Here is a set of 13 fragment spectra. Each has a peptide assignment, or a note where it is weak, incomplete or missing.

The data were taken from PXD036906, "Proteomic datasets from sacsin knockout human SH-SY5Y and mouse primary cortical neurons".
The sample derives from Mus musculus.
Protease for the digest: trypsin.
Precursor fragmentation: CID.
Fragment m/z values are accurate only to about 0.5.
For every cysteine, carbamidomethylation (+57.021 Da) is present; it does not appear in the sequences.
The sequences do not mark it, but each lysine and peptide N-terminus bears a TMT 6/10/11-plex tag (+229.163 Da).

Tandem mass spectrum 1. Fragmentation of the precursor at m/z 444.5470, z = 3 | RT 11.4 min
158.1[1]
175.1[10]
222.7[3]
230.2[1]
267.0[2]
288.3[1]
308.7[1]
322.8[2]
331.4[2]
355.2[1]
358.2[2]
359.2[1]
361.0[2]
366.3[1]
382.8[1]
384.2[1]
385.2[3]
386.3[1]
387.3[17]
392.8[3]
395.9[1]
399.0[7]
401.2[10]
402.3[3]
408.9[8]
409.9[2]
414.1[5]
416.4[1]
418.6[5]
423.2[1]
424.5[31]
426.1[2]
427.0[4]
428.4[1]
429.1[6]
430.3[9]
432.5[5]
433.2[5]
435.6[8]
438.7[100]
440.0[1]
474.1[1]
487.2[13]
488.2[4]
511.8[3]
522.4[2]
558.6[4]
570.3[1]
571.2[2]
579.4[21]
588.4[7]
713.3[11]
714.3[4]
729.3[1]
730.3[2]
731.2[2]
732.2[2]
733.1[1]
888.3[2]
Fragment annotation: none
ID: no reliable match
Precursor neutral mass: 1330.619 Da

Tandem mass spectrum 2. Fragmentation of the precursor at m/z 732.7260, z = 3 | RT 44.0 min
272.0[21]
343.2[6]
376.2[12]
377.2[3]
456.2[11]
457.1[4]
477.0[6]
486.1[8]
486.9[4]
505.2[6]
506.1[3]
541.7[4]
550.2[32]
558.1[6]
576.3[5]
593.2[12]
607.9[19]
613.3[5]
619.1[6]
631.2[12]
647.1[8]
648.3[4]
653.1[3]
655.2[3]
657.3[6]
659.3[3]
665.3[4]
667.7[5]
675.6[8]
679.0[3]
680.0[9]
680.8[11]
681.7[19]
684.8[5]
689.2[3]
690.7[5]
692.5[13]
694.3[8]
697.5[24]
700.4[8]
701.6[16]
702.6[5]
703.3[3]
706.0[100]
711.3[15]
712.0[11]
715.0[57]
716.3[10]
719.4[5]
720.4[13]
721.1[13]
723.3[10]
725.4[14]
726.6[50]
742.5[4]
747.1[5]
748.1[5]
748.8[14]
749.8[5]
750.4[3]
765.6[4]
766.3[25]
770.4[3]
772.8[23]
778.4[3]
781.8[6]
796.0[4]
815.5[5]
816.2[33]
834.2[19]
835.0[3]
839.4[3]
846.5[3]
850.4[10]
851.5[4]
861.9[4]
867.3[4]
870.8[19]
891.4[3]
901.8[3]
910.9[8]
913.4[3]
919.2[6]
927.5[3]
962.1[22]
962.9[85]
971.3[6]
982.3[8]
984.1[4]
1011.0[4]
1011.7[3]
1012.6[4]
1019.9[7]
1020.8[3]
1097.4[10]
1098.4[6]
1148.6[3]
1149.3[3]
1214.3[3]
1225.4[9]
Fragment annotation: none
ID: unknown
Precursor neutral mass: 2195.156 Da

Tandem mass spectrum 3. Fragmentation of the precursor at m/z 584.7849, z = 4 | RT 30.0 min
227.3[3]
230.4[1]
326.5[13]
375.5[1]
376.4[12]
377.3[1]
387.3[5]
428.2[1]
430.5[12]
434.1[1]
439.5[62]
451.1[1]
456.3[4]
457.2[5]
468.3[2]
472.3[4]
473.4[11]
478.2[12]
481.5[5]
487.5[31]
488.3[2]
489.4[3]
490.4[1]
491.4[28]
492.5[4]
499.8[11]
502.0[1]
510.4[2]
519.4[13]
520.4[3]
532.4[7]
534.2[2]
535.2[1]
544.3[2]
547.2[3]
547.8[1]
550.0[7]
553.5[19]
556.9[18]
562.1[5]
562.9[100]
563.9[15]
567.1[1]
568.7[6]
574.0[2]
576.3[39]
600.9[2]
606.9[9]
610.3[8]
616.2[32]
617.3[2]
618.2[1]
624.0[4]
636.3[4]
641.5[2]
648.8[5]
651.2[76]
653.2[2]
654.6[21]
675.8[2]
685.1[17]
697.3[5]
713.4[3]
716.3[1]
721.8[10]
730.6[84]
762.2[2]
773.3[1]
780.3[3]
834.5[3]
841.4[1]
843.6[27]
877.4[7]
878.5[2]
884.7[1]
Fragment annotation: 326.5 y3^2; 376.4 y1; 377.3 y1 M+1; 439.5 y5^2; 456.3 b6^2; 468.3 b2; 473.4 y2-18; 487.5 b10^3; 491.4 y2; 492.5 y2 M+1; 519.4 y6^2; 562.9 b12^3; 616.2 b13^3; 651.2 y3; 654.6 b14^3; 713.4 y9^2; 730.6 b10^2; 780.3 y4; 843.6 b12^2; 877.4 y5; 878.5 y5 M+1
ID: THTGERPYQCPECDK - good, 95%
Theoretical neutral mass: 2335.1091 Da
Error: +0.6 ppm
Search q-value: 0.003
Protein's organism: Mus musculus
Precursor neutral mass: 2335.110 Da
Residues whose order the peaks leave open: T1-H2, T3-R6, P7-Q9

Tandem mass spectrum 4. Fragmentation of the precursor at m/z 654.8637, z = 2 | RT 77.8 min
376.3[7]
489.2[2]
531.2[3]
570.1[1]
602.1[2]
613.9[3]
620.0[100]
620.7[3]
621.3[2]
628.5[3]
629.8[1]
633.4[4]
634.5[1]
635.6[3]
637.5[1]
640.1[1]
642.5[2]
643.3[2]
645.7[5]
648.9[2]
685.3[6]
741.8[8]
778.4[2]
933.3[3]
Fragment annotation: none
ID: unknown
Precursor neutral mass: 1307.713 Da

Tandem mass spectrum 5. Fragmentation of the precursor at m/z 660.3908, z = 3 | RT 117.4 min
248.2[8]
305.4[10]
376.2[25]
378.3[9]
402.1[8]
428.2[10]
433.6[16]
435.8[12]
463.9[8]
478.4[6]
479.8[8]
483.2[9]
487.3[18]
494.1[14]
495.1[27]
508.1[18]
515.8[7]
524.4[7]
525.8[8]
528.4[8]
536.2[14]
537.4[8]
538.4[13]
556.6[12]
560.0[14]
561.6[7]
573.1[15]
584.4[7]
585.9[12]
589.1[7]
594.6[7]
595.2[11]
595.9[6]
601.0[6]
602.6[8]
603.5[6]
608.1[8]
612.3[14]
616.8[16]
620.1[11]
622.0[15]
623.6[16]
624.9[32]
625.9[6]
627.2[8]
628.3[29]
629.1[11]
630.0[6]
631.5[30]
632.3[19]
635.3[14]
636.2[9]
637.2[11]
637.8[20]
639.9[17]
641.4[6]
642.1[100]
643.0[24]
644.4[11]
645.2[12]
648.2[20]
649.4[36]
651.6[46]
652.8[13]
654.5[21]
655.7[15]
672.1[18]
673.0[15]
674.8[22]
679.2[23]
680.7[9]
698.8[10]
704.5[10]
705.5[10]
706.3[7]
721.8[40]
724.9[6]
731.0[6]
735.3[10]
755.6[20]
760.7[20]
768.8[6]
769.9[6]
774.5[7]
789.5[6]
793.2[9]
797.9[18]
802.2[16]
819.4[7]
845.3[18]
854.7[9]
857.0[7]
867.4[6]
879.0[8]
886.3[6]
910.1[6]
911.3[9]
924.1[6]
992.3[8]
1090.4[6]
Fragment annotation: none
ID: no reliable match
Precursor neutral mass: 1978.151 Da

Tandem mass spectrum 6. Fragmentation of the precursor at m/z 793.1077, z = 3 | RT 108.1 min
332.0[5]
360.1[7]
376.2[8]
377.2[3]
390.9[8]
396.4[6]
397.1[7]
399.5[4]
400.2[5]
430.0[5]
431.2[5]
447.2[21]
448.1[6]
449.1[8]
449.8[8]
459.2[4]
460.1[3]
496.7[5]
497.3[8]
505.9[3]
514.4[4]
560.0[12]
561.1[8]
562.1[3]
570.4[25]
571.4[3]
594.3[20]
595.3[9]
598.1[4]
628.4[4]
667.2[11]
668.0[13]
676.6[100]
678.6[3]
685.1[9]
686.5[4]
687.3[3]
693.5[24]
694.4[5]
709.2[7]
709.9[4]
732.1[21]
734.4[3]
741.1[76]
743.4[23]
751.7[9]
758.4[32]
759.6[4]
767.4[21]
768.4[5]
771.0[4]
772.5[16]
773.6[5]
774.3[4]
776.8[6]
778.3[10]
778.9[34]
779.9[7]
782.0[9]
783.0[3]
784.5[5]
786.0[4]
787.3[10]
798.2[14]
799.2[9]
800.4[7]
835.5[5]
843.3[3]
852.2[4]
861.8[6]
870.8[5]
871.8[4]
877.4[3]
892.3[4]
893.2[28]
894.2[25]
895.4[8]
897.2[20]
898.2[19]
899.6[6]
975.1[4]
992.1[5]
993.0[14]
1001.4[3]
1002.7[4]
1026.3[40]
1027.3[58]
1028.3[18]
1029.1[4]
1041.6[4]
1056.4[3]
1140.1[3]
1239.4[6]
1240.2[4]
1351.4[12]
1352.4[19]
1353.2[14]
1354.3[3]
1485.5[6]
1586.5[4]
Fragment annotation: none
ID: no peptide assigned
Precursor neutral mass: 2376.301 Da

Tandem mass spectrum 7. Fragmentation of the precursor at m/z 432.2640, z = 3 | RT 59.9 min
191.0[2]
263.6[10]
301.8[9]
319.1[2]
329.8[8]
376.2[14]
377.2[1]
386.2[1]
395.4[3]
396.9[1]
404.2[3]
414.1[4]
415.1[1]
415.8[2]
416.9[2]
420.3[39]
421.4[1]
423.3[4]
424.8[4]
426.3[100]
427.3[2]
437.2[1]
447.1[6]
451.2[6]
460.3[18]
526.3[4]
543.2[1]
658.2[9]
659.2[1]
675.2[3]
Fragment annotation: 319.1 y3^2; 329.8 b4^2; 376.2 y1; 377.2 y1 M+1; 420.3 y5^2; 426.3 parent-18^3; 451.2 b6-18^2; 460.3 b6^2; 658.2 b4; 659.2 b4 M+1
ID: IISDNFK - tentative, 60%
Precursor neutral mass: 1293.770 Da

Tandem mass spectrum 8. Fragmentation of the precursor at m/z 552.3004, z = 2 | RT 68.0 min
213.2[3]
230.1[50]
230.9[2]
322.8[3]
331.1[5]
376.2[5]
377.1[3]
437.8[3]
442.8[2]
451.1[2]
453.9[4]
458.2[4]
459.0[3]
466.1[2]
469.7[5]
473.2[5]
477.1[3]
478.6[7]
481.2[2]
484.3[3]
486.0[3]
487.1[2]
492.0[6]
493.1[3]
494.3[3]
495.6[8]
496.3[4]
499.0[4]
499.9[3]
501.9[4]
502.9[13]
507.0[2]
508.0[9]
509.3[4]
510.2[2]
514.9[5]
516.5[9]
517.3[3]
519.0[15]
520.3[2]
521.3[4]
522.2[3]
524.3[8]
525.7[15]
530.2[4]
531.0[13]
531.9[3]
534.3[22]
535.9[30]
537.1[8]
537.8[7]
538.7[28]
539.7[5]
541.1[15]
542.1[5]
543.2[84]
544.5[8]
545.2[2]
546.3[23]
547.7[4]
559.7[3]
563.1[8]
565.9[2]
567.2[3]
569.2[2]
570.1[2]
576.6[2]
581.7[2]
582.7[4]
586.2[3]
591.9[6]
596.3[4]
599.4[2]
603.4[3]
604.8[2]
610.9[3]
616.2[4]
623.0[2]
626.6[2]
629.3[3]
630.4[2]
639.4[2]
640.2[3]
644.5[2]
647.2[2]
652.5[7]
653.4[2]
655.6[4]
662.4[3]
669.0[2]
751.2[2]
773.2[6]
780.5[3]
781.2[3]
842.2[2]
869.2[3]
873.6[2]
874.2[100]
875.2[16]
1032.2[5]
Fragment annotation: none
ID: no confident match
Precursor neutral mass: 1102.586 Da

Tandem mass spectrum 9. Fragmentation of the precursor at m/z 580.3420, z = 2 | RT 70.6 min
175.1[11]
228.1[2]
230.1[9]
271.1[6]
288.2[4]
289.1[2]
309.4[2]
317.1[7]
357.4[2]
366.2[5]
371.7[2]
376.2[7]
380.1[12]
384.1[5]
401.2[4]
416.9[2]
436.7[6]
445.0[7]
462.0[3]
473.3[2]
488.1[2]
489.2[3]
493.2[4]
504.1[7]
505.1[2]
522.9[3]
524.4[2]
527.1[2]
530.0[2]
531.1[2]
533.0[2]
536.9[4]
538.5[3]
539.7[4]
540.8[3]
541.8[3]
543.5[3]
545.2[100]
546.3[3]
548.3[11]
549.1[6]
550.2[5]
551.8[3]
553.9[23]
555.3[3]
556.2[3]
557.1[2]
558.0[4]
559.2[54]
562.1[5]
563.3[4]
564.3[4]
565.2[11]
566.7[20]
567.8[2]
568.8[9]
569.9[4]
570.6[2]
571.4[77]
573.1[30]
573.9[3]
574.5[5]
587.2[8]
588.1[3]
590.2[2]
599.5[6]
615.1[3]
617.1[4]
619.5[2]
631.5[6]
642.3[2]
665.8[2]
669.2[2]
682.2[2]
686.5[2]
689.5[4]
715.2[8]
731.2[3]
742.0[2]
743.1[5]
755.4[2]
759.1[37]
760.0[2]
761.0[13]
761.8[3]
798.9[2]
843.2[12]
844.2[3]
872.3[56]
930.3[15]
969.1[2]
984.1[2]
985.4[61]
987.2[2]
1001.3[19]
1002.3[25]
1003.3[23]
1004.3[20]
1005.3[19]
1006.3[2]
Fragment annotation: 175.1 y1; 288.2 y2; 317.1 b1; 384.1 y3-17; 401.2 y3; 445.0 b2; 545.2 a3; 555.3 b3-18; 571.4 parent-18^2; 573.1 b3; 587.2 y4; 588.1 y4 M+1; 715.2 y5; 759.1 b4; 760.0 b4 M+1; 843.2 y6; 844.2 y6 M+1; 872.3 b5; 985.4 b6
ID: SQQWLLR - fair, 80%
Precursor neutral mass: 1158.669 Da

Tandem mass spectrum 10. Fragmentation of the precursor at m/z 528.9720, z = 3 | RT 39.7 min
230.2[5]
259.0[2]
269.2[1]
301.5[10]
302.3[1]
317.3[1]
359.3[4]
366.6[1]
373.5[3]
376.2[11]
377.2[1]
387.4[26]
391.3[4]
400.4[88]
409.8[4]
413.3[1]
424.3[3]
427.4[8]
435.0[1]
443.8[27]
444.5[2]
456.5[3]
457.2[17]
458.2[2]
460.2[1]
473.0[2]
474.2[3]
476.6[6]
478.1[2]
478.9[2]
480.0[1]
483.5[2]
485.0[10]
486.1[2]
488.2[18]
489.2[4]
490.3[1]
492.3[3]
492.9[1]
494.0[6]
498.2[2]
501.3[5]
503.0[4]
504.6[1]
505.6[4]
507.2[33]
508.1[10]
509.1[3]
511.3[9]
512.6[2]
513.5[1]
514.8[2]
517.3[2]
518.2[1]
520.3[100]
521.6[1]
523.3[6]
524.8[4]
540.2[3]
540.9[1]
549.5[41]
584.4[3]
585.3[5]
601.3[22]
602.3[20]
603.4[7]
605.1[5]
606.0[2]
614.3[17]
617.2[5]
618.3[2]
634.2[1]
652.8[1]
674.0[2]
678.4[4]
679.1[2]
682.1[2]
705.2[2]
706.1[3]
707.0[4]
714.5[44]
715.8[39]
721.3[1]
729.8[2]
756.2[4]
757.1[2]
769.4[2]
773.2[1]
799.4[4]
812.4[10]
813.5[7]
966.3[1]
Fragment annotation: 301.5 y3^2; 376.2 y1; 377.2 y1 M+1; 387.4 b4^2; 485.0 y6^2; 488.2 b2; 489.2 b2 M+1; 492.3 b6^2; 549.5 y7^2; 584.4 y3-18; 585.3 y3-17; 602.3 y3; 603.4 y3 M+1; 614.3 y8^2; 617.2 b3; 618.3 b3 M+1; 812.4 y5
ID: EEERPLPEK - good, 95%
Theoretical neutral mass: 1583.8925 Da
Error: +1.1 ppm
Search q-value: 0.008
Protein's organism: Mus musculus
Precursor neutral mass: 1583.894 Da
Residues whose order the peaks leave open: P5-L6, P7-E8

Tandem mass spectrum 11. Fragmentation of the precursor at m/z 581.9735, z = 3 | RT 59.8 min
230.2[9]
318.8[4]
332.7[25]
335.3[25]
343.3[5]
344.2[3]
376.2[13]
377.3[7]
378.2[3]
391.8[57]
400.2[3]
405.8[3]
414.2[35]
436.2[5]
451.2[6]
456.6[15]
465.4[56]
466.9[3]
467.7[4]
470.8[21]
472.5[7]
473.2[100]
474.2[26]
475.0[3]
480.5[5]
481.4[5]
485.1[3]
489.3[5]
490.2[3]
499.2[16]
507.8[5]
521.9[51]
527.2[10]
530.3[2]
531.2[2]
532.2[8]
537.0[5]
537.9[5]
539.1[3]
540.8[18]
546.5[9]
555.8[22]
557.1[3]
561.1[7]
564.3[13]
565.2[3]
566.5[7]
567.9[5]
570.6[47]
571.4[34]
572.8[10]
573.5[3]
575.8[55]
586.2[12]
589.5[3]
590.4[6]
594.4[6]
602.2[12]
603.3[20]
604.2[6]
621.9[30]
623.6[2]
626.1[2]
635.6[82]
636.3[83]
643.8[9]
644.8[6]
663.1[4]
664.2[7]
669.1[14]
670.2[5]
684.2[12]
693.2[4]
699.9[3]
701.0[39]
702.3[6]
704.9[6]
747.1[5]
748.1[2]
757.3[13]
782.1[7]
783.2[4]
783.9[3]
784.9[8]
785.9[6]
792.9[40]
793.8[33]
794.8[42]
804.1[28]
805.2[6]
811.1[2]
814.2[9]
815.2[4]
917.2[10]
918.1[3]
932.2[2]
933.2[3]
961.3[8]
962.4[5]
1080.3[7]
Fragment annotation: none
ID: unidentified
Precursor neutral mass: 1742.899 Da

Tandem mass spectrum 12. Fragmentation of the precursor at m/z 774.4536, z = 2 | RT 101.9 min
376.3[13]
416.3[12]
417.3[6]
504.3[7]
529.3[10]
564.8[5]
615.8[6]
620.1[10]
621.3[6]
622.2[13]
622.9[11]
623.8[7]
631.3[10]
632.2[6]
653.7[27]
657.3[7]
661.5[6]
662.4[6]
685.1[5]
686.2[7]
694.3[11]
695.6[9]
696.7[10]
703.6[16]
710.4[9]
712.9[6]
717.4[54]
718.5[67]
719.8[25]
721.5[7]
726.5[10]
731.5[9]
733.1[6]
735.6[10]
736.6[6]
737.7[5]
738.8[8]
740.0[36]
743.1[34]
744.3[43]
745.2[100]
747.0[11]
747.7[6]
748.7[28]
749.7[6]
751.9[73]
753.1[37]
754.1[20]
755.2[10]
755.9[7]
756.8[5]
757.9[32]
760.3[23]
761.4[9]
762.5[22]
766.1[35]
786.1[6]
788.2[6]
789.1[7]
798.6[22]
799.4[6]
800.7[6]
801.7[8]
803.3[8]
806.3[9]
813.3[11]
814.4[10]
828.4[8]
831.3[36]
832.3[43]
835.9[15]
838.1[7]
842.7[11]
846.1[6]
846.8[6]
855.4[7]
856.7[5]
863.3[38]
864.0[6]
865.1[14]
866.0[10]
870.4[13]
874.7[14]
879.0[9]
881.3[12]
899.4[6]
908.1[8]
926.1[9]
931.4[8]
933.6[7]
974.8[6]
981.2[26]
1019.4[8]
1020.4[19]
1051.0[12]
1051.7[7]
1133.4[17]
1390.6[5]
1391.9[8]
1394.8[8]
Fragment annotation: 376.3 y1; 416.3 b1; 529.3 b2; 717.4 y4; 813.3 b5-18; 828.4 y5-17; 831.3 b5; 1019.4 y7
ID: WLSSQPPFK - fair, 65%
Precursor neutral mass: 1546.893 Da

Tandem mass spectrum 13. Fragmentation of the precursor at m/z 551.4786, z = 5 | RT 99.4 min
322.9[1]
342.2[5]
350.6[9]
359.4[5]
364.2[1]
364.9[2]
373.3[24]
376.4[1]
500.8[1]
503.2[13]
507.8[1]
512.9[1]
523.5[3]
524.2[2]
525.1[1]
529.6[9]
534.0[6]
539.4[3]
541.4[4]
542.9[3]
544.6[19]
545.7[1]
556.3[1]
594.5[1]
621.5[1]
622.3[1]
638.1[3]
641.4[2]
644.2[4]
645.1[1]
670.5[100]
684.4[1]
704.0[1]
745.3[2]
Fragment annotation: 359.4 y1-17; 373.3 b4^2; 523.5 y2; 638.1 y14^3; 644.2 b3; 645.1 b3 M+1; 670.5 y15^3
ID: WNNTPMDEALHFGHHDVFK - good, 85%
Theoretical neutral mass: 2752.3586 Da
Error: -0.7 ppm
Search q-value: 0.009
Protein's organism: Mus musculus
Precursor neutral mass: 2752.357 Da
Residues whose order the peaks leave open: W1-N3, M6-V17, F18-K19